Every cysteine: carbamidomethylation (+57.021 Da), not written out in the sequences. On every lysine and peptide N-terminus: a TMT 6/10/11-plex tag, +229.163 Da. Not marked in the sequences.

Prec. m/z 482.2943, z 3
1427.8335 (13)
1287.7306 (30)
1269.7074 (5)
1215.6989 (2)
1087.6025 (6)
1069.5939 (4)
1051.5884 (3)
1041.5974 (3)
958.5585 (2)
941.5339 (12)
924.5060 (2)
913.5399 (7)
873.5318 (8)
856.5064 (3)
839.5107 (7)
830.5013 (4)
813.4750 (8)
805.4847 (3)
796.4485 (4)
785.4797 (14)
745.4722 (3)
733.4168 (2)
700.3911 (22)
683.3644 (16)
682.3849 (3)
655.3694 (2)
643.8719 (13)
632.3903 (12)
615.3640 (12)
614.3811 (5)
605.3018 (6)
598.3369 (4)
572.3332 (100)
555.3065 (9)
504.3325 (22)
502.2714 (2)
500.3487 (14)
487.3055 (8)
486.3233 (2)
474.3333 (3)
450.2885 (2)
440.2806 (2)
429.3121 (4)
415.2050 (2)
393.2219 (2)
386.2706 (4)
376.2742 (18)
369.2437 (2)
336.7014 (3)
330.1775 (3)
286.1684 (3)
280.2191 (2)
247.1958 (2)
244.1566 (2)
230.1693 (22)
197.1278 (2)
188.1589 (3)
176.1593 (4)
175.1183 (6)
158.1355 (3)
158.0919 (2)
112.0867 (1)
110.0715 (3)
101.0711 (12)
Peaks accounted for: 376.2742 [y1 +K], 504.3325 [y2 +Q], 632.3903 [y3 +Q], 745.4722 [y4 +L], 873.5318 [y5 +Q], 386.2706 [b1 +R], 572.3332 [b3 +AD], 700.3911 [b4 +Q], 813.4750 [b5 +L], 941.5339 [b6 +Q], 1069.5939 [b7 +Q], 486.3233 [y2-18], 487.3055 [y2-17], 244.1566 [y2-17^2], 614.3811 [y3-18], 615.3640 [y3-17], 856.5064 [y5-17], 440.2806 [b2-17], 555.3065 [b3-17], 682.3849 [b4-18], 683.3644 [b4-17], 796.4485 [b5-17], 924.5060 [b6-17], 1051.5884 [b7-18], 429.3121 [a2], 785.4797 [a5], 913.5399 [a6], 1041.5974 [a7], 101.0711 [immonium Q], 112.0867 [immonium R-17], 230.1693 [tag ion]
Suggested sequence: RADQLQQK [99%]
Mods: only the fixed ones
Molecular formula: C56[13C]8H111N17[15N]2O18
Calculated mass: 1443.8564 Da
Precursor mass error: +3.3 ppm
Explained intensity: 68%
Cleavages seen: 6 of 7
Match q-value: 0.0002
Protein: Uncharacterized protein (NEMVEDRAFT_v1g246534, A7SP84)
Location: 47-54
Species: Nematostella vectensis
Stretches of unproven order: A2-D3

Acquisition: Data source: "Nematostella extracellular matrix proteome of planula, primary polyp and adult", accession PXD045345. This one is from Nematostella vectensis. Sample conditions: material: decellularized mesoglea (extracellular matrix). The protease here was trypsin. Instrument: Q Exactive.